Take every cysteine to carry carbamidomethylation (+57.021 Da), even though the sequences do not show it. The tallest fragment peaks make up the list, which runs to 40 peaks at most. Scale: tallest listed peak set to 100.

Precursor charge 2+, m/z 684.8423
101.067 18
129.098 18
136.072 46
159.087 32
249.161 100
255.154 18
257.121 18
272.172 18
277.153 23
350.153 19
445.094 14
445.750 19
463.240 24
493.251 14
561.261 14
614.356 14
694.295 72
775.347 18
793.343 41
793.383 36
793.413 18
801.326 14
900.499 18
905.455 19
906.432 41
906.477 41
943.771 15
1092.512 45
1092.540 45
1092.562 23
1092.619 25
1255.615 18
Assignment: LYWLVDESTDK
Match confidence: almost certain, 99%
Lower-ranked matches: -
Elemental formula: C63H93N13O21; Monoisotopic mass: 1367.6609 Da; Mass error: +6.7 ppm; Share of listed intensity explained: 48%; Backbone bonds with an ion: 5 of 10; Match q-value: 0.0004; Measured neutral mass: 1367.670 Da; Stretches of unproven order: D6-K11
Annotated peaks: a2 at 249.16, y6 at 694.30, y9 at 1092.51, y7 at 793.34, y8 at 906.43, b3 at 463.24, b2 at 277.15, internal-YW at 350.15, y1-18 at 129.10, y7-18 at 775.35, y10 at 1255.62, y5-18 at 561.26

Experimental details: The sample: organism: Helicobacter pylori. Peptides were generated by digestion with trypsin.